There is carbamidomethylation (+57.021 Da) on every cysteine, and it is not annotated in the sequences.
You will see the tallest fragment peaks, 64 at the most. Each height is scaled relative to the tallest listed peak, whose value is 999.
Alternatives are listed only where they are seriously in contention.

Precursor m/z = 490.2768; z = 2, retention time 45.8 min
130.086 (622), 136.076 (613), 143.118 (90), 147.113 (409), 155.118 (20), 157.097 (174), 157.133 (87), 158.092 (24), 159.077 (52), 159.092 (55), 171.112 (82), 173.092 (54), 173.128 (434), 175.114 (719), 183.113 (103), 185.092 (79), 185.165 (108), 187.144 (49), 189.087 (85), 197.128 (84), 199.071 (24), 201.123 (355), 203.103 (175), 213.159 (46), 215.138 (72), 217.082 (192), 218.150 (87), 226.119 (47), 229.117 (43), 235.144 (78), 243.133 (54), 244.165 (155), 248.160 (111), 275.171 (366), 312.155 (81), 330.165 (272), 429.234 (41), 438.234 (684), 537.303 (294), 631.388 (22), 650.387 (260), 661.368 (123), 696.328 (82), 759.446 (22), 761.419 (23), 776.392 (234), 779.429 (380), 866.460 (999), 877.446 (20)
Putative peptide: ISELVYGAK
Confidence: 0.99
Chemical formula: C45H74N10O14; Precursor mass error: +0.5 ppm; Backbone bonds with an ion: 8 of 8; Protein: Antithrombin-III (SERPINC1, P01008); Position in protein: 193-201; Taxon: Homo sapiens; Neutral mass: 978.539 Da; Order taken from the database: none
Matched peaks: 866.460 is y8; 438.234 is y4; 130.086 is y1-NH3; 136.076 is imm(Y); 173.128 is a2; 147.113 is y1; 779.429 is y7; 275.171 is y3; 201.123 is b2; 537.303 is y5; 330.165 is b3; 650.387 is y6; 217.082 is internal-SE; 185.165 is internal-LV-CO; 183.113 is b2-H2O; 218.150 is y2; 189.087 is internal-SE-CO; 312.155 is b3-H2O; 215.138 is internal-EL-CO; 243.133 is internal-EL; 213.159 is internal-LV; 429.234 is internal-SELV; 199.071 is internal-SE-H2O; 761.419 is y7-H2O

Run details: Species: Homo sapiens. Decalcified dental calculus extracted in an ancient protein clean lab, digested by modified FASP with trypsin; LC-MS/MS on Q Exactive HF coupled to ACQUITY UPLC M-Class. The sample: material: dental calculus (archaeological). Protease for the digest: trypsin.